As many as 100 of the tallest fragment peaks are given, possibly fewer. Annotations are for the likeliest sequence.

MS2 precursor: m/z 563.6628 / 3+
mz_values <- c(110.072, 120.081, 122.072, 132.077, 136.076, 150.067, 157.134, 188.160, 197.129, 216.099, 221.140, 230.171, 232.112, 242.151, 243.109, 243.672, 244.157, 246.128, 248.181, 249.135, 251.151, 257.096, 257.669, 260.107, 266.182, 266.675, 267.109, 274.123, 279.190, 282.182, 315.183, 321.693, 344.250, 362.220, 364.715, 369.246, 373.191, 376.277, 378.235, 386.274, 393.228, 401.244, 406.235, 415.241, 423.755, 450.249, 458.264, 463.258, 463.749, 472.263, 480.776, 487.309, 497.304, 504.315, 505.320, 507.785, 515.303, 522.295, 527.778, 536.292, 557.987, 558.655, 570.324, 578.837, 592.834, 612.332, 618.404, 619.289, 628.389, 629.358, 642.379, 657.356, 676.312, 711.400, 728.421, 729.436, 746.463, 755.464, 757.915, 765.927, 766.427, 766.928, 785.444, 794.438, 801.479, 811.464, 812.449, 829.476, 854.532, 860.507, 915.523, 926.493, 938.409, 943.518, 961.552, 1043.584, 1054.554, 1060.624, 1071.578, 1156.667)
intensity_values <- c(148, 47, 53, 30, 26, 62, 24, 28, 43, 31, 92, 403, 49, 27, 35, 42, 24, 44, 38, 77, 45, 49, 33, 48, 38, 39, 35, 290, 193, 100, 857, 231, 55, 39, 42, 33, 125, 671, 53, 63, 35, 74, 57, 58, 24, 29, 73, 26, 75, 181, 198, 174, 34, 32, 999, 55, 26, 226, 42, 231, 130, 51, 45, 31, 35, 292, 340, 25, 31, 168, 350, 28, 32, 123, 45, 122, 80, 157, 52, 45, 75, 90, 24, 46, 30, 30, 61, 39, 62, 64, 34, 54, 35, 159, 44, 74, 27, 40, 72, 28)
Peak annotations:
int. TN	216.099
whole tag	230.171
int. QL	242.151
int. NQ	243.109
y2-H2O++	244.157
b2++	257.669
b3++	315.183
b4++	364.715
y1	376.277
b1	386.274
b5-H2O++	406.235
b5++	415.241
b6-H2O++	463.258
b6-NH3++	463.749
b6++	472.263
y2-H2O	487.309
b2-NH3	497.304
y2	505.320
b7-NH3++	527.778
b7++	536.292
precursor-NH3+++	557.987
b8++	592.834
b3-NH3	612.332
y3	618.404
b3	629.358
b9++	657.356
b4-NH3	711.400
b4	728.421
y4-NH3	729.436
y4	746.463
a5	801.479
b5-H2O	811.464
b5-NH3	812.449
b5	829.476
y5	860.507
a6	915.523
b6-NH3	926.493
b6	943.518
y6	961.552
a7	1043.584
b7-NH3	1054.554
y7	1060.624
b7	1071.578
Hits:
- (+229.16)-RQN(+0.98)VTNQLEK(+229.16) (0.90)
- (+229.16)-RQ(+0.98)NVTNQLEK(+229.16) (0.05)
Formula: C66[13C]8H127N19[15N]2O23; Theoretical neutral mass: 1687.9623 Da; Precursor mass error: +2.5 ppm; Share of listed intensity explained: 60%; Taxon: Mus musculus; Precursor neutral mass: 1687.967 Da

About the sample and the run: Derived from Mus musculus. Recorded for this sample: strain: C57BL/6J; material: pancreatic islets.